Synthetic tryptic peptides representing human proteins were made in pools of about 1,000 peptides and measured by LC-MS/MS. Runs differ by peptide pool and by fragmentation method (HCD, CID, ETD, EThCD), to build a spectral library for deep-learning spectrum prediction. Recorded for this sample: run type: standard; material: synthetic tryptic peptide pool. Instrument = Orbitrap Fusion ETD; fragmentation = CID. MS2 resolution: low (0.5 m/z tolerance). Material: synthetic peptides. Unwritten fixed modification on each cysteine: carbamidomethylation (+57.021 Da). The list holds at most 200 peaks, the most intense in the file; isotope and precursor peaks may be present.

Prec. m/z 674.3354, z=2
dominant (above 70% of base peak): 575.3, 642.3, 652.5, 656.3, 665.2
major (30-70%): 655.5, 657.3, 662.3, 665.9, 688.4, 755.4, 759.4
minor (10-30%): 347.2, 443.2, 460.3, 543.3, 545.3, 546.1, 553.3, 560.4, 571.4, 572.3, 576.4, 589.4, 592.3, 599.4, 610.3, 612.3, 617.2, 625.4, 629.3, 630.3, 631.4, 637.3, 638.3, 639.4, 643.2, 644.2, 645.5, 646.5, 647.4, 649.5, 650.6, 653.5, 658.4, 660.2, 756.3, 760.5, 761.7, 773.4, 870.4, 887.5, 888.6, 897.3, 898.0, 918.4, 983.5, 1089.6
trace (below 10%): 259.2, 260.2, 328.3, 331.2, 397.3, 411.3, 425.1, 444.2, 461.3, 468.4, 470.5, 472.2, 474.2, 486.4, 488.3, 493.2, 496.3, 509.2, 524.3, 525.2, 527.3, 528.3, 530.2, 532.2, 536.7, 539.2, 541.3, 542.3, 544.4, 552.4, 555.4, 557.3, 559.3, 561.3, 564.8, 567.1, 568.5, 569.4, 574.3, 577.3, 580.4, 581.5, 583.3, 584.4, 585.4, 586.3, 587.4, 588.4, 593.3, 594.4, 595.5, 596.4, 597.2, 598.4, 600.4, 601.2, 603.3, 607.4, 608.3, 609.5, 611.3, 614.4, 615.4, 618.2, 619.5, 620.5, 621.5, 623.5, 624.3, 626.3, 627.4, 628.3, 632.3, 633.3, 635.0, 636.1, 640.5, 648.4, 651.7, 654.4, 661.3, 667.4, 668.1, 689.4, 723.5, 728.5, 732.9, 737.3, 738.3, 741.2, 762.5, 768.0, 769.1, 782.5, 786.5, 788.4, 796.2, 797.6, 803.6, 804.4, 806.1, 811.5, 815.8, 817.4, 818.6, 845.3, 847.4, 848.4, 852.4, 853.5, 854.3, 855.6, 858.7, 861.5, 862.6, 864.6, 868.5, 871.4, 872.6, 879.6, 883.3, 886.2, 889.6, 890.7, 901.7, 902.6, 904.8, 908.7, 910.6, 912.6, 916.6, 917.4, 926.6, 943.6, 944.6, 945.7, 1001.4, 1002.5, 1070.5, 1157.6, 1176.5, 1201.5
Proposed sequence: EESDQALDLSLK
Confidence: secure
Runners-up: n/a
Modified residues: none
Molecular formula: C56H94N14O24
Precursor error: -0.2 ppm
Explained intensity: 28%
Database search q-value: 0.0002
Peak assignments:
260.2 y2
347.2 y3
460.3 y4
575.3 y5
688.4 y6
759.4 y7
887.5 y8
1002.5 y9
1089.6 y10
545.3 y10(2+)
259.2 b2
660.2 b6
773.4 b7
1001.4 b9
557.3 y5-H2O
642.3 b6-H2O
755.4 b7-H2O
443.2 b4-H2O or y4-NH3
870.4 b8-H2O or y8-NH3
665.2 precursor-H2O(2+)
461.3 y4 iso1
576.4 y5 iso1
661.3 b6 iso1
689.4 y6 iso1
760.5 y7 iso1
888.6 y8 iso1